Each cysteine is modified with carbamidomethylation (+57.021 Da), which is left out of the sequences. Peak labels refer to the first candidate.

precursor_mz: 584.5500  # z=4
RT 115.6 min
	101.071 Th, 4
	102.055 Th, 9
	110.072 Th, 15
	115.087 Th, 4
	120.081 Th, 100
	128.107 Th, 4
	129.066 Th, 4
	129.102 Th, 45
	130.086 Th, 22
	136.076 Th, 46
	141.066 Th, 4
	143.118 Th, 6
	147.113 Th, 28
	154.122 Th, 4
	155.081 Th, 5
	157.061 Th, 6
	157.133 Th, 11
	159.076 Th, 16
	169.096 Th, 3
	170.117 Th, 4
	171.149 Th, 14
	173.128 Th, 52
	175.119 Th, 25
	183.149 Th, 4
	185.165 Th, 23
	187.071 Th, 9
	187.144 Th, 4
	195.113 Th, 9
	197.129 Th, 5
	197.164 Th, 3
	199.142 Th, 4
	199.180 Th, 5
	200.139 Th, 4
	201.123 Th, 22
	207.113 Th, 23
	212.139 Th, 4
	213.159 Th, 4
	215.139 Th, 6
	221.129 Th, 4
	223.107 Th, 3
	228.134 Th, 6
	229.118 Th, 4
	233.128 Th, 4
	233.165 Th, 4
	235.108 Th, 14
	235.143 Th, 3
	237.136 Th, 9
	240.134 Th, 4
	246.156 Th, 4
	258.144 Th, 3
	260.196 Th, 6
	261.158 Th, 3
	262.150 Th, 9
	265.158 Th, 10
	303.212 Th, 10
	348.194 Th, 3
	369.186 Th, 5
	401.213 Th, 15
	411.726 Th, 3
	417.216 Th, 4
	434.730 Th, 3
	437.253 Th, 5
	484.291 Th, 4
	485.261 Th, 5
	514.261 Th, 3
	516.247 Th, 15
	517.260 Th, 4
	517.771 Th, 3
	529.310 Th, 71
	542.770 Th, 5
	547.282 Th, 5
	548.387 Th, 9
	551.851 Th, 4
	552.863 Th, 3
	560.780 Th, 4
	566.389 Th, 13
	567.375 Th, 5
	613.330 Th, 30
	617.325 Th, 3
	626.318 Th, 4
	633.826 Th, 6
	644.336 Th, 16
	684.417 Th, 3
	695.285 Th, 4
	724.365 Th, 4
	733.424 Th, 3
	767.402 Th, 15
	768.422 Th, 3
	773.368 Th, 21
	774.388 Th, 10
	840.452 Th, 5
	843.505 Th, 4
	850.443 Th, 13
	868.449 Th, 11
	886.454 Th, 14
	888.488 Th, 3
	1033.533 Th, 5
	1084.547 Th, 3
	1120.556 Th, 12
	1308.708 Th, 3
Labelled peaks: 147.11 [y1+ +K], 303.21 [y2+ +R], 529.31 [y4+ +PE], 265.16 [y4++], 644.34 [y5+ +D], 773.37 [y6+ +E], 886.45 [y7+ +I], 1033.53 [y8+ +F], 517.26 [y8++], 1120.56 [y9+ +S], 560.78 [y9++], 617.33 [y10++ +I], 199.14 [b2+ +VV], 484.29 [b4+ +RE], 613.33 [b5+ +E], 767.40 [b7+ +PG], 868.45 [b8+ +T], 434.73 [b8++], 129.10 [y1-H2O+], 130.09 [y1-NH3+], 626.32 [y5-H2O+], 850.44 [b8-H2O+], 1084.55 [b10-H2O+], 542.77 [b10-H2O++], 171.15 [a2+], 840.45 [a8+], 141.07 [int. GT-H2O], 155.08 [int. PG], 159.08 [int. GT], 173.13 [int. SI-CO], 201.12 [int. SI], 207.11 [int. FS-CO], 233.17 [int. FI-CO], 235.11 [int. FS], 261.16 [int. FI], 514.26 [int. VREE], 102.06 [imm(E)], 120.08 [imm(F)]
Rank 1: VVREEPGTFSISFIEDPERK (probable, 90%)
Mods: none
Elemental formula: C104H163N27O34
Calculated mass: 2334.1856 Da
Error: -6.3 ppm
Explained intensity: 60%
Bond coverage: 14 of 19
Protein match: Pleckstrin homology domain-containing family J member 1 (PLEKHJ1, Q9NW61)
Protein positions: 66-85

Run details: Sample origin: Homo sapiens. Conditions of this sample: strain: primary human umbilical vein endothelial cells (HUVEC); material: cells; extract: nuclear protein fraction; treatment: untreated control; method: Q Exactive, data-dependent label-free. Proteins were cut into peptides with trypsin. MS2 fragmentation method: HCD.